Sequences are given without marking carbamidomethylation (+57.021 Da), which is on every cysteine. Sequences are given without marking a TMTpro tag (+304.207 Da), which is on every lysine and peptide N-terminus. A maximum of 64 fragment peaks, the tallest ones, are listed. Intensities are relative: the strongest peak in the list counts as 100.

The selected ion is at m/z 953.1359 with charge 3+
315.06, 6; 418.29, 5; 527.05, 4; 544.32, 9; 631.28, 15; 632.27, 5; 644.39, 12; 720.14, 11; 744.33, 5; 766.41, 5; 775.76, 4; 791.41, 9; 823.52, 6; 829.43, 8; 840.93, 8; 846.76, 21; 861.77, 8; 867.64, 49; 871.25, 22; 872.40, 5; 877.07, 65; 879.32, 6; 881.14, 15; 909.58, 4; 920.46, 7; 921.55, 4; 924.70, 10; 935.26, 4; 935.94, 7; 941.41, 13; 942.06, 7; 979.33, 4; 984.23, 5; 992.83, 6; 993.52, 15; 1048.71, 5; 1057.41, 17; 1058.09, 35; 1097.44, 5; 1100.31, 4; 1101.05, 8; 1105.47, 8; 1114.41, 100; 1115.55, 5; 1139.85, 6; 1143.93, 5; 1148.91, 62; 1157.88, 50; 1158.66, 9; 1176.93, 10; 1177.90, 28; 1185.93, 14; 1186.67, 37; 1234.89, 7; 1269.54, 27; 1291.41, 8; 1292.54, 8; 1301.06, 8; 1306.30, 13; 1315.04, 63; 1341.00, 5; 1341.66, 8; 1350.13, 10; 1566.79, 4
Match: IIIFEQENFQGHSHELSGPCPN [99%]
Modified residues: only the fixed ones
Molecular formula: C120[13C]7H190N32[15N]2O39S
Theoretical neutral mass: 2856.3826 Da
Bond coverage: 15 of 21
Species: Mus musculus
Precursor neutral mass: 2856.386 Da
Ion assignments: 544.32 = y5; 631.28 = y6; 744.33 = y7; 1097.44 = y10; 1291.41 = y12; 840.93 = y15^2; 418.29 = b1; 644.39 = b3; 920.46 = b5; 1048.71 = b6; 720.14 = b9^2; 881.14 = b12^2; 924.70 = b13^2; 1057.41 = b15^2; 1114.41 = b16^2; 1157.88 = b17^2; 1185.93 = b18^2; 1234.89 = b19^2; 1315.04 = b20^2; 877.07 = b20^3; 984.23 = b14-18^2; 1148.91 = b17-18^2; 791.41 = b4 or b18^3; 1177.90 = b7 or b18-17^2; 632.27 = y6 M+1; 921.55 = b5 M+1; 1292.54 = y12 M+1

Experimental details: Taxonomy: Mus musculus. Recorded for this sample: material: retina; mixed conditions: nine mouse strains at 4, 12 and 18 months, both sexes, plus pooled carrier channel. Enzyme used for proteolysis: trypsin. Spectra were recorded on Orbitrap Eclipse using CID fragmentation. Fragment masses are of low resolution, good to about 0.5 m/z.